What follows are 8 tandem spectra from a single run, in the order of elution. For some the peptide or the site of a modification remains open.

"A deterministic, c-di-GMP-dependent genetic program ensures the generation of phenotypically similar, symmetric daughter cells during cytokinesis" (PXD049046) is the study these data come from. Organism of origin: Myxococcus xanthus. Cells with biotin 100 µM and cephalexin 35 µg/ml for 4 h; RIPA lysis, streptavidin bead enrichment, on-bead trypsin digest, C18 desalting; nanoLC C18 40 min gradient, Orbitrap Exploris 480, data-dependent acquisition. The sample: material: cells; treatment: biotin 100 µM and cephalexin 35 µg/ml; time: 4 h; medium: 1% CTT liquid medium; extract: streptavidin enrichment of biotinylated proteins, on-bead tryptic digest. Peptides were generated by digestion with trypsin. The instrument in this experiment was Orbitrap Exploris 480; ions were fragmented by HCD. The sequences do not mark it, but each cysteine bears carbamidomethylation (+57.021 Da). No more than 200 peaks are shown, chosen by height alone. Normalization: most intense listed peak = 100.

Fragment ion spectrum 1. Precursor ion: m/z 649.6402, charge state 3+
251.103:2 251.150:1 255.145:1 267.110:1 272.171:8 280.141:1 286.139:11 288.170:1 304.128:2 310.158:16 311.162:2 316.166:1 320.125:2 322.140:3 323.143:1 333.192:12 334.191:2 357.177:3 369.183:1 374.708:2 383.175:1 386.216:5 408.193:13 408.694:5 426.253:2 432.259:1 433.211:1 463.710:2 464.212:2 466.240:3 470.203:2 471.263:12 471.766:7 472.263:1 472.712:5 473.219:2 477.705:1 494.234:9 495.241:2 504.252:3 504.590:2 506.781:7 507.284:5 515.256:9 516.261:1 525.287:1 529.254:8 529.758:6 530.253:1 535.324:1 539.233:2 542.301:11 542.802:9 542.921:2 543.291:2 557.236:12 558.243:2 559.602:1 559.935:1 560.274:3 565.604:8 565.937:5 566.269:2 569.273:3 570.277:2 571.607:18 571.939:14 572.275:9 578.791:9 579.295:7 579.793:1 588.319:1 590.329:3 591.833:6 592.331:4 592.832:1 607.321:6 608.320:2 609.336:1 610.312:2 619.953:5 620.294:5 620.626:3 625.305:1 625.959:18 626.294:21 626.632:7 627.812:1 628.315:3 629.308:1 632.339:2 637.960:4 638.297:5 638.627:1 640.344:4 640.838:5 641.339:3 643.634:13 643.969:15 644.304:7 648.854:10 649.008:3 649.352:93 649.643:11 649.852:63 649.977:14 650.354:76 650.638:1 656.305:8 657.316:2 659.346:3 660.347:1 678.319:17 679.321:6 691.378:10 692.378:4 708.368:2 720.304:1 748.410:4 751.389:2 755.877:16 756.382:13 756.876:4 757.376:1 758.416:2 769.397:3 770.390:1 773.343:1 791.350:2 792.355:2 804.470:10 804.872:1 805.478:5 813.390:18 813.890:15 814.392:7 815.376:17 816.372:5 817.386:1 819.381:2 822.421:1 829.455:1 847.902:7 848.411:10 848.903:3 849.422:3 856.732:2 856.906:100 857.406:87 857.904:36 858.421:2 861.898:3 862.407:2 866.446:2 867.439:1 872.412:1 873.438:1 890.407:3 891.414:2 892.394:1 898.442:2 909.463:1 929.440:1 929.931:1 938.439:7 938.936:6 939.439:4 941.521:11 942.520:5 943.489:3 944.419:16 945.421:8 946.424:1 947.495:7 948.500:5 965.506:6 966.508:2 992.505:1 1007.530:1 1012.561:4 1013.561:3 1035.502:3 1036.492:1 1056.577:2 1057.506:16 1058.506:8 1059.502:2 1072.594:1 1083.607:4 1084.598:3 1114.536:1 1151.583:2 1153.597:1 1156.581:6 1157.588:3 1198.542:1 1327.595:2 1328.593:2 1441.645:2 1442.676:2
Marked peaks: 272.171: y2 +PR; 386.216: y3 +N; 515.256: y4 +E; 678.319: y5 +Y; 815.376: y6 +H; 408.193: y6(2+); 944.419: y7 +E; 472.712: y7(2+); 1057.506: y8 +I; 529.254: y8(2+); 1156.581: y9 +V; 578.791: y9(2+); 755.877: y10(2+) +K(+226.08); 813.390: y11(2+) +D; 856.906: y12(2+) +S; 571.607: y12(3+); 938.439: y13(2+) +Y; 625.959: y13(3+); 322.140: b3 +AYS; 890.407: b6 +DK(+226.08)V; 255.145: y2-NH3; 369.183: y3-NH3; 463.710: y7-H2O(2+); 804.872: y11-NH3(2+); 847.902: y12-H2O(2+); 929.440: y13-H2O(2+); 304.128: b3-H2O; 862.407: a6; 643.634: parent-H2O(3+); 649.643: parent(3+); 251.103: internal YS; 267.110: internal EH; 470.203: internal DK(+226.08); 557.236: internal SDK(+226.08); 569.273: internal DK(+226.08)V; 656.305: internal SDK(+226.08)V; 720.304: internal YSDK(+226.08); 323.143: b3 M+1; 408.694: y6(2+) M+1; 464.212: y7-H2O(2+) M+1; 516.261: y4 M+1; 529.758: y8(2+) M+1; 558.243: internal SDK(+226.08) M+1; 570.277: internal DK(+226.08)V M+1; 571.939: y12(3+) M+1; 572.275: y12(3+) M+2; 579.295: y9(2+) M+1; 579.793: y9(2+) M+2; 626.294: y13(3+) M+1; 626.632: y13(3+) M+2; 643.969: parent-H2O(3+) M+1; 644.304: parent-H2O(3+) M+2; 649.977: parent(3+) M+1; 679.321: y5 M+1; 756.382: y10(2+) M+1; 813.890: y11(2+) M+1; 814.392: y11(2+) M+2; 816.372: y6 M+1; 848.411: y12-H2O(2+) M+1; 857.406: y12(2+) M+1; 857.904: y12(2+) M+2; 891.414: b6 M+1; 938.936: y13(2+) M+1; 939.439: y13(2+) M+2; 945.421: y7 M+1; 946.424: y7 M+2; 1058.506: y8 M+1; 1059.502: y8 M+2; 1157.588: y9 M+1
Leading candidate: AYSDK(+226.08)VIEHYENPR, 0.90
Modifications: biotinylation on K5 | Organism: Myxococcus xanthus | Precursor neutral mass: 1945.899 Da

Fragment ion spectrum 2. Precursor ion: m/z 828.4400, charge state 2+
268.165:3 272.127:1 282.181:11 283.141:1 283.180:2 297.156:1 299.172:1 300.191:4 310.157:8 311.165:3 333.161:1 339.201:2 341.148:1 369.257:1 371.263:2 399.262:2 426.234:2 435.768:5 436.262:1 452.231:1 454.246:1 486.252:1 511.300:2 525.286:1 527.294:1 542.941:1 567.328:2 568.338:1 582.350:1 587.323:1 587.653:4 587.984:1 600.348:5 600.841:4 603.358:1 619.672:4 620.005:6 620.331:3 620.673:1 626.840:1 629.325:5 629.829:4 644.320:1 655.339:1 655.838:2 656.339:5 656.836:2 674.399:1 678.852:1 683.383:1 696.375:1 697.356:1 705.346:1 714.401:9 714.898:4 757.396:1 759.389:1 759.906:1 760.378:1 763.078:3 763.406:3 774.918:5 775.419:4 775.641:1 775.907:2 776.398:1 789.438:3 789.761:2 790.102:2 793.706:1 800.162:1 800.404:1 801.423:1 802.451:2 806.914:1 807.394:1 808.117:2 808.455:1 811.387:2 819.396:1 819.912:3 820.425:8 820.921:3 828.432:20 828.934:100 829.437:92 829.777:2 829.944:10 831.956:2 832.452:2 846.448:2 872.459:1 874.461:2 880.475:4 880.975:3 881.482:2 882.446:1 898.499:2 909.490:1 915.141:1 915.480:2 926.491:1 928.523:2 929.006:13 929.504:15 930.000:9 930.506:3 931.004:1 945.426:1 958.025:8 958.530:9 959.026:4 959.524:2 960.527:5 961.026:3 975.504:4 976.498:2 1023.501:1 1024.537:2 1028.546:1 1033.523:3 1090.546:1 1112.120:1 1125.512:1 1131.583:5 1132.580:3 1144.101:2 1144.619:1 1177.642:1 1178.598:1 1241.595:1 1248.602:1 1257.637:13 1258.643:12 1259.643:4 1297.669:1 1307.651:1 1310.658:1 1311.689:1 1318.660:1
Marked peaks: 511.300: y5; 683.383: y7 +TA; 846.448: y8 +Y; 1131.583: y11 +GVE; 268.165: b3 +PVA; 339.201: b4 +A; 426.234: b5 +S; 1132.580: y11 M+1
Leading candidate: PVAASVGVEYTAPAAPR, 0.75
Precursor neutral mass: 1654.865 Da

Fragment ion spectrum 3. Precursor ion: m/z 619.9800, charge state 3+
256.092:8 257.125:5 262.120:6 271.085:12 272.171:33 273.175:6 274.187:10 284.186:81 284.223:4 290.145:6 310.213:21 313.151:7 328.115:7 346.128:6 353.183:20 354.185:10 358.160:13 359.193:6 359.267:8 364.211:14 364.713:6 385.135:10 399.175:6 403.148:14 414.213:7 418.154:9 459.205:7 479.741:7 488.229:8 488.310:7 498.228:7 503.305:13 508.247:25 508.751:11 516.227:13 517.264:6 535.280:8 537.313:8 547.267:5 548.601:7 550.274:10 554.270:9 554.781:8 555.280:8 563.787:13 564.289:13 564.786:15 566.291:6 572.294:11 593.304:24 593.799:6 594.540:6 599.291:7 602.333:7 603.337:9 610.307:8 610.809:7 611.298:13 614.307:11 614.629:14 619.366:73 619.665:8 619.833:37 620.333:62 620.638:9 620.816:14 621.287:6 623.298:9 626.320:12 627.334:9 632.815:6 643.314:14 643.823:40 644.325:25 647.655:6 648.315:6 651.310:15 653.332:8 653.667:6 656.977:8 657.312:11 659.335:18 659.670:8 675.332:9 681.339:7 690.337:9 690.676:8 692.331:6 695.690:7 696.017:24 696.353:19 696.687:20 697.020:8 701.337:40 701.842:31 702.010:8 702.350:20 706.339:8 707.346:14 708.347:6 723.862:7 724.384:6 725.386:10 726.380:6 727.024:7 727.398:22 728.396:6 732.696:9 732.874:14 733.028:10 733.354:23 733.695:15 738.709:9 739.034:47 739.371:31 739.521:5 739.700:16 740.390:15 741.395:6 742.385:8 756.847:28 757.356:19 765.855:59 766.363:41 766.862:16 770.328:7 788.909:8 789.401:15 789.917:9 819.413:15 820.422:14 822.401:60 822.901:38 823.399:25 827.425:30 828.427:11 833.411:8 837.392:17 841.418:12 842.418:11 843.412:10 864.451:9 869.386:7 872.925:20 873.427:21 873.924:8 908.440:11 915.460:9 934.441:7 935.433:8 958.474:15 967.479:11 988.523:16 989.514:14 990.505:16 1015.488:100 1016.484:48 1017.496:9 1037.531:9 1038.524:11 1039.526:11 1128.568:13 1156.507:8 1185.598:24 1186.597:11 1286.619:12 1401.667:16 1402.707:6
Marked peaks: 359.267: y3 +LVK; 488.310: y4 +E; 603.337: y5 +D; 740.390: y6 +H; 827.425: y7 +S; 414.213: y7(2+); 958.474: y8 +M; 479.741: y8(2+); 1015.488: y9 +G; 508.247: y9(2+); 1128.568: y10 +I; 564.786: y10(2+); 1185.598: y11 +G; 593.304: y11(2+); 1286.619: y12 +T; 643.823: y12(2+); 1401.667: y13 +D; 701.337: y13(2+); 765.855: y14(2+) +E; 822.401: y15(2+) +I; 548.601: y15(3+); 872.925: y16(2+) +T; 572.294: b5; 692.331: y13-H2O(2+); 756.847: y14-H2O(2+); 310.213: b3-H2O; 614.307: parent-NH3(3+); 358.160: internal IED; 403.148: internal EDTG; 459.205: internal TIED; 508.751: y9(2+) M+1; 644.325: y12(2+) M+1; 701.842: y13(2+) M+1; 702.350: y13(2+) M+2; 741.395: y6 M+1; 766.363: y14(2+) M+1; 766.862: y14(2+) M+2; 822.901: y15(2+) M+1; 823.399: y15(2+) M+2; 828.427: y7 M+1; 873.427: y16(2+) M+1; 873.924: y16(2+) M+2; 1016.484: y9 M+1; 1017.496: y9 M+2; 1186.597: y11 M+1
Leading candidate: LTIEDTGIGMSHDELVK, 0.99
Modifications: none | Organism: Myxococcus xanthus | Precursor neutral mass: 1856.918 Da

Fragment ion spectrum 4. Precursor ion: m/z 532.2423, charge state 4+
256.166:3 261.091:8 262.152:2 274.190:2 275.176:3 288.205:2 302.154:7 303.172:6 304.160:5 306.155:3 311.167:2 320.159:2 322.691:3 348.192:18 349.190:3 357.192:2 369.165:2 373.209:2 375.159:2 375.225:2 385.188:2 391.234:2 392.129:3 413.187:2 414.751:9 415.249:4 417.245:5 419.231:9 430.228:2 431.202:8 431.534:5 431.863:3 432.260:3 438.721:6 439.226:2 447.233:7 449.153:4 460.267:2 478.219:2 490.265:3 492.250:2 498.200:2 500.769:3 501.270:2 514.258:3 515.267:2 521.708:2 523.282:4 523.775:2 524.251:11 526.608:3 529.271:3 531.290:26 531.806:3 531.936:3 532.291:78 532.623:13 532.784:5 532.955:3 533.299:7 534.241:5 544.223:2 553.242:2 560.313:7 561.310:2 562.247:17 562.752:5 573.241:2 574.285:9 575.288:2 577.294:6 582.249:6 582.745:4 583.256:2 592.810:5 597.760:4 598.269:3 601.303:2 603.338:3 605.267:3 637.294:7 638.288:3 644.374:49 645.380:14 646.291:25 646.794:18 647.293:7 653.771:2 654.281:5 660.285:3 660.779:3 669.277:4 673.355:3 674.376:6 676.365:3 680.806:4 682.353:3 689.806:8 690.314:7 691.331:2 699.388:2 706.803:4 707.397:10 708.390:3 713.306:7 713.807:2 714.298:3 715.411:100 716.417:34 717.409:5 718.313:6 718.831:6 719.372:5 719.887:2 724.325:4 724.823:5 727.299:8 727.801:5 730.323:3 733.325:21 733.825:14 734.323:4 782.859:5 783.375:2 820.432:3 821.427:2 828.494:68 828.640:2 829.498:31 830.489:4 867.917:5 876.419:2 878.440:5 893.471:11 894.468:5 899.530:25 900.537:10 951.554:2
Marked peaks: 373.209: y3 +PEK; 430.228: y4 +G; 574.285: y6 +GS; 673.355: y7 +V; 597.760: y12(2+); 646.291: y13(2+) +P; 689.806: y14(2+) +S; 733.325: y15(2+) +S; 782.859: y16(2+) +V; 867.917: y18(2+) +GL; 261.091: b2 +ME; 392.129: b3 +M; 449.153: b4 +G; 562.247: b5 +L; 553.242: y11-H2O(2+); 637.294: y13-H2O(2+); 680.806: y14-H2O(2+); 724.325: y15-H2O(2+); 724.823: y15-NH3(2+); 544.223: b5-H2O; 730.323: b7-H2O; 534.241: a5; 302.154: internal MGL; 575.288: y6 M+1; 646.794: y13(2+) M+1; 647.293: y13(2+) M+2; 690.314: y14(2+) M+1; 733.825: y15(2+) M+1; 734.323: y15(2+) M+2
Leading candidate: MEMGLVSSPAPVSEVGSGPEK with a calcium ion in place of two protons (+37.947 Da); the site is not settled, 0.90
Precursor neutral mass: 2124.940 Da

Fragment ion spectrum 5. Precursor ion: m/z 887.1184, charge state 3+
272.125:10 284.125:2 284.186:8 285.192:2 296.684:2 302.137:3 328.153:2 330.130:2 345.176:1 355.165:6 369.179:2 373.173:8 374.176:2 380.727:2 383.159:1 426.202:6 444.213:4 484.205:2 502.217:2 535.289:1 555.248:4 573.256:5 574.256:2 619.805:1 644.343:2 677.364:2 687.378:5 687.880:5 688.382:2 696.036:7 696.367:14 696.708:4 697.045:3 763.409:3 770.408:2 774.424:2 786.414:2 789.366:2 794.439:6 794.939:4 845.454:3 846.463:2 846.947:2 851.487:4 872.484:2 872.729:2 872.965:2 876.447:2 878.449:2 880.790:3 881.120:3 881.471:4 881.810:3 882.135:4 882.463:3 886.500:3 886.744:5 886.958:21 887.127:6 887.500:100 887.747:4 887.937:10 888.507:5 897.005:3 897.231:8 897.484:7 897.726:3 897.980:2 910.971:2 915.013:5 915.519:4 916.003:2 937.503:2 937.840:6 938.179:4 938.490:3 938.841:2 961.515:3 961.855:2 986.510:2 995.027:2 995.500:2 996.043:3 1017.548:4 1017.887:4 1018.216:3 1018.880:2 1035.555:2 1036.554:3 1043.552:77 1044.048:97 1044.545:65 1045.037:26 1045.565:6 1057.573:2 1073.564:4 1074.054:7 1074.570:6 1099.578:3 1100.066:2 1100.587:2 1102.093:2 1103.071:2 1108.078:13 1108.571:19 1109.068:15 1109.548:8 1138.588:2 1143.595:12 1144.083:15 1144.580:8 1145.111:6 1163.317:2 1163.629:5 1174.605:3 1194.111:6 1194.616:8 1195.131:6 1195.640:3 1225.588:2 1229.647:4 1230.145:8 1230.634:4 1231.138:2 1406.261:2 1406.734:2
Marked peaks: 687.378: y11(2+); 794.439: y13(2+) +TL; 915.013: y16(2+) +GAI; 995.027: y17(2+) +C; 1043.552: y18(2+) +P; 1108.078: y19(2+) +E; 1143.595: y20(2+) +A; 1194.111: y21(2+) +T; 1229.647: y22(2+) +A; 272.125: b3 +AEA; 373.173: b4 +T; 444.213: b5 +A; 573.256: b6 +E; 1045.565: y8-H2O; 986.510: y17-NH3(2+); 355.165: b4-H2O; 426.202: b5-H2O; 555.248: b6-H2O; 880.790: parent-H2O(3+); 284.125: internal EAT-H2O; 302.137: internal EAT; 374.176: b4 M+1; 574.256: b6 M+1; 687.880: y11(2+) M+1; 688.382: y11(2+) M+2; 794.939: y13(2+) M+1; 881.120: parent-H2O(3+) M+1; 915.519: y16(2+) M+1; 1044.048: y18(2+) M+1; 1044.545: y18(2+) M+2; 1108.571: y19(2+) M+1; 1109.068: y19(2+) M+2; 1194.616: y21(2+) M+1; 1230.145: y22(2+) M+1
Leading candidate: AEATAEPCGAITLPGRNEQLQLYR with an M+1 precursor, 0.90
Modifications: only the fixed ones | Organism: Myxococcus xanthus | Precursor neutral mass: 2658.333 Da (M+1 peak)

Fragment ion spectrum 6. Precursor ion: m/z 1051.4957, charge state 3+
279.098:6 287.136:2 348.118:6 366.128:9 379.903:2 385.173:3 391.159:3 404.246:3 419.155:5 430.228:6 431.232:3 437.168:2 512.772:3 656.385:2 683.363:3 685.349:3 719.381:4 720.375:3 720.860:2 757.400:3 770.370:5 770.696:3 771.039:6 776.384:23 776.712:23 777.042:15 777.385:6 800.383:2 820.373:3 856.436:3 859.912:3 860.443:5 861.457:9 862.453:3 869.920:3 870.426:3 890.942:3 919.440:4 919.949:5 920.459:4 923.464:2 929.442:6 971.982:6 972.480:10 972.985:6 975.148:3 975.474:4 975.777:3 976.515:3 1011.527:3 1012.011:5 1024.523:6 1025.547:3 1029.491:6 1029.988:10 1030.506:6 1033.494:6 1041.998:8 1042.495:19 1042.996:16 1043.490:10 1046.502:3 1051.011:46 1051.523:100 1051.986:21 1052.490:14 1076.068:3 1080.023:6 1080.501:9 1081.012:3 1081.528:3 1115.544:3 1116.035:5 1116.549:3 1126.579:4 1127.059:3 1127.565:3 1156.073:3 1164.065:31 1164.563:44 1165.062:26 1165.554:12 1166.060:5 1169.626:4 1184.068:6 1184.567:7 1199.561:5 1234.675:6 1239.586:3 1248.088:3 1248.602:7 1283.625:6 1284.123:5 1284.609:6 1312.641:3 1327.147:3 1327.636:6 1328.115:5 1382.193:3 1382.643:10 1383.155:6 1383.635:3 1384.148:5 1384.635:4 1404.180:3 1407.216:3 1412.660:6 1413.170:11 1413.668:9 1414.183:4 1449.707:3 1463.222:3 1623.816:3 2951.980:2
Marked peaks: 719.381: y6; 856.436: y7 +H; 1024.523: y9 +PA; 512.772: y9(2+); 1234.675: y11 +PL; 683.363: y12(2+) +M; 869.920: y15(2+) +EDE; 919.440: y16(2+) +V; 1011.527: y18(2+) +AL; 1126.579: y20(2+) +TE; 1184.068: y21(2+) +D; 1248.088: y22(2+) +Q; 1283.625: y23(2+) +A; 1327.147: y24(2+) +S; 1413.170: y26(2+) +GN(+0.98); 975.474: y27(3+) +V; 1239.586: y22-NH3(2+); 1404.180: y26-H2O(2+); 870.426: y15(2+) M+1; 919.949: y16(2+) M+1; 1184.567: y21(2+) M+1; 1284.123: y23(2+) M+1; 1413.668: y26(2+) M+1
Leading candidate: EVVGN(+0.98)SAQDTEALVEDEMPLPAHGPYQVR, 0.75; alternatively EVVGNSAQDTEALVEDEMPLPAHGPYQVR with an M+1 precursor, 0.10
The 1 Da shift has two readings: isotope or deamidation.
Precursor neutral mass: 3151.465 Da

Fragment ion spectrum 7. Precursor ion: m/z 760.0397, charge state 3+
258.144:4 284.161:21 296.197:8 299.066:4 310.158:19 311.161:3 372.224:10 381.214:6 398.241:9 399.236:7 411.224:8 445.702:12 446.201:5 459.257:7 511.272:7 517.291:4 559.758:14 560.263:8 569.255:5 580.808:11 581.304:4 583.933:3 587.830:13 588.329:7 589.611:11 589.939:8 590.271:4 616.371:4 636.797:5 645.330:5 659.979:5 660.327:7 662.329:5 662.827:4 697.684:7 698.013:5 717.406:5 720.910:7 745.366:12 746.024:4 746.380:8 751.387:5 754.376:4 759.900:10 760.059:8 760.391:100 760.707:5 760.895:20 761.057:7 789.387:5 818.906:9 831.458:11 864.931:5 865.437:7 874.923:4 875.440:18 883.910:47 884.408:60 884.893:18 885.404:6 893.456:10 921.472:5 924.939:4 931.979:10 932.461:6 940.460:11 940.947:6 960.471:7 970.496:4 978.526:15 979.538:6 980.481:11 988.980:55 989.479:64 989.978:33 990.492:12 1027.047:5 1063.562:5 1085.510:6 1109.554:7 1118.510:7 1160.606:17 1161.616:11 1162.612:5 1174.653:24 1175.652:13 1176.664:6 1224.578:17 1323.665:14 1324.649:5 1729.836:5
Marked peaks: 372.224: y3 +PQK; 459.257: y4 +S; 645.330: y5 +W; 746.380: y6 +T; 893.456: y7 +F; 1063.562: y9 +GI; 1160.606: y10 +P; 580.808: y10(2+); 883.910: y15(2+); 940.460: y16(2+) +L; 988.980: y17(2+) +P; 1118.510: b10; 258.144: y2-NH3; 875.440: y7-H2O; 980.481: y17-NH3(2+); 284.161: b3-H2O; 381.214: b4-H2O; 754.376: parent-NH3(3+); 581.304: y10(2+) M+1; 884.408: y15(2+) M+1; 989.479: y17(2+) M+1; 989.978: y17(2+) M+2; 1161.616: y10 M+1; 1162.612: y10 M+2
Leading candidate: TSLPLPQDVEPGIFTWSPQK with a calcium ion in place of two protons (+37.947 Da) (unlocalised), 0.90
Organism: Myxococcus xanthus | Precursor neutral mass: 2277.097 Da

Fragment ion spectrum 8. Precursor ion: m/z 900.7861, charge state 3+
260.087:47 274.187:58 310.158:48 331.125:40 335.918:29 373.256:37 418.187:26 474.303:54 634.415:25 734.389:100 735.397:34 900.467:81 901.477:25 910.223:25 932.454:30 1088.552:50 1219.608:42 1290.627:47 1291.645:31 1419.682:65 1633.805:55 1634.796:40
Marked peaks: 274.187: y2 +VR; 373.256: y3 +V; 474.303: y4 +T; 734.389: y6 +ME; 1088.552: y7 +K(+226.08); 1219.608: y8 +M; 1290.627: y9 +A; 1419.682: y10 +E; 1633.805: y12 +TL; 260.087: b3 +SGD; 331.125: b4 +A; 735.397: y6 M+1; 1634.796: y12 M+1
Leading candidate: SGDAVEAGAPLVTLEAMK(+226.08)METVVR, 0.40
Precursor neutral mass: 2699.336 Da